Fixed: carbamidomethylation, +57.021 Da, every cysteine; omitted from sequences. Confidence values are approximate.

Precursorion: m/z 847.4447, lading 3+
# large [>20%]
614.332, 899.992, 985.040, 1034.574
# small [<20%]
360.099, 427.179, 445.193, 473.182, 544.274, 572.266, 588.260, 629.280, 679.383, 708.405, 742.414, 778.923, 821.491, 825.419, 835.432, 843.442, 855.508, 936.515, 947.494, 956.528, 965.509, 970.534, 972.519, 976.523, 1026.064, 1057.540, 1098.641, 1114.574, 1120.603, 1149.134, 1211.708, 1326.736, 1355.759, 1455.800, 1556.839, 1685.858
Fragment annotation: y5 at 614.33 | y6 +K at 742.41 | y7 +L at 855.51 | y8 +D at 970.53 | y9 +K at 1098.64 | y10 +I at 1211.71 | y11 +D at 1326.74 | y12 +E at 1455.80 | y13 +T at 1556.84 | y13 2+ at 778.92 | y14 +E at 1685.86 | y14 2+ at 843.44 | y15 2+ +L at 899.99 | y16 2+ +I at 956.53 | y17 2+ +G at 985.04 | y18 2+ +V at 1034.57 | b3 +EDD at 360.10 | b4 +I at 473.18 | b5 +V at 572.27 | b6 +G at 629.28 | y17-NH3 2+ at 976.52 | y18-NH3 2+ at 1026.06 | a4 at 445.19
Likeliest peptide: EDDIVGILETEDIKDLKPLNDR (0.99)
Mods: none
Molecular formula: C109H182N28O41
Calculated monoisotopic mass: 2539.3017 Da
Precursor error: +4.1 ppm
Matched intensity: 84%
Backbone bonds with an ion: 15 of 21
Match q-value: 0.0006
Species: Arabidopsis thaliana
Precursor neutral mass: 2539.312 Da

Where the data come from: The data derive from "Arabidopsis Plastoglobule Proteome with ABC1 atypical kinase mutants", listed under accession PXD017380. Organism: Arabidopsis thaliana. The study asks how loss of ABC1 atypical kinases changes the protein composition of chloroplast plastoglobules and thylakoids in Arabidopsis. Wild type and null mutants abc1k1, abc1k3 and abc1k6 were grown on soil, and plastoglobule and thylakoid proteins were separated on two gels (biological replicates). Each lane was cut into gel slices and analysed by label-free LC-MS/MS. Digest: trypsin. Instrument for these spectra: Q Exactive.